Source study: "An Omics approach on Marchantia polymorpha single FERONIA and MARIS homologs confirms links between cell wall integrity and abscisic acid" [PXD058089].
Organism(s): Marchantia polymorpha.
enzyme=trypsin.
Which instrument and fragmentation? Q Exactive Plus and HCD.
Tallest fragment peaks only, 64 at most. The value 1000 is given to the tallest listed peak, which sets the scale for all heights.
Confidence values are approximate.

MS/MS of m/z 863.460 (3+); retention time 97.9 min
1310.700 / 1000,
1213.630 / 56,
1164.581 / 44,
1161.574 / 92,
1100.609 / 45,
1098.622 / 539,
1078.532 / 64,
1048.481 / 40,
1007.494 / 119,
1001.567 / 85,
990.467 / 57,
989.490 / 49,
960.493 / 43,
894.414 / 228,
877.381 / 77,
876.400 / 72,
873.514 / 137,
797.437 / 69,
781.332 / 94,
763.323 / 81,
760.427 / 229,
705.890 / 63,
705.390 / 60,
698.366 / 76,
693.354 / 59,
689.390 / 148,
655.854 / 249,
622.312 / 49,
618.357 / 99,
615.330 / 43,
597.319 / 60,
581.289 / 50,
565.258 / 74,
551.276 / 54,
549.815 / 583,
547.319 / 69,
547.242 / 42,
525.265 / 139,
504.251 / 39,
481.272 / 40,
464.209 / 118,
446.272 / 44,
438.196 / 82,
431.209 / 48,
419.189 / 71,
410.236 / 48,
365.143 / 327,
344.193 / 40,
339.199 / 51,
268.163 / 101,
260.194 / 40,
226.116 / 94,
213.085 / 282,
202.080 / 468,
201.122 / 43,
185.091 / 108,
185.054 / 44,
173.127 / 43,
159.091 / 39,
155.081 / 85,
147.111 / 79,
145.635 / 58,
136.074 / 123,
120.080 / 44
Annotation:
147.111 → y1
260.194 → y2
446.272 → y3
547.319 → y4
618.357 → y5
689.390 → y6
760.427 → y7
873.514 → y8
1001.567 → y10
1098.622 → y11
549.815 → y11++
1310.700 → y13
655.854 → y13++
705.390 → y14++
202.080 → b2
365.143 → b3
464.209 → b4
565.258 → b5
781.332 → b7
894.414 → b8
1007.494 → b9
1078.532 → b10
185.054 → b2-NH3
547.242 → b5-H2O
763.323 → b7-H2O
876.400 → b8-H2O
877.381 → b8-NH3
989.490 → b9-H2O
990.467 → b9-NH3
1161.574 → b11-H2O
155.081 → internal PG
173.127 → internal VT-CO
185.091 → internal PD-CO
201.122 → internal VT
213.085 → internal PD
226.116 → internal PGA
339.199 → internal PGAL
410.236 → internal PGALA
431.209 → internal TSEI
438.196 → internal PDPGA
481.272 → internal PGALAA
551.276 → internal PDPGAL
136.074 → imm Y
159.091 → imm W
705.890 → y14++ 13C
Rank 1: SNYVTSEILATVPDPGALAAATWIK, probability 99%
Modifications: none
Calculated monoisotopic mass: 2587.3534 Da
Share of listed intensity explained: 85%
Source protein: 3,4-dihydroxy-2-butanone kinase (AXG93_3415s1380, A0A176WEB1)
Position in protein: 555-579
Taxon: Marchantia polymorpha
Measured neutral mass: 2587.358 Da
Residues the ladder does not order: S1-N2, S6-E7, P13-D14, G16-A17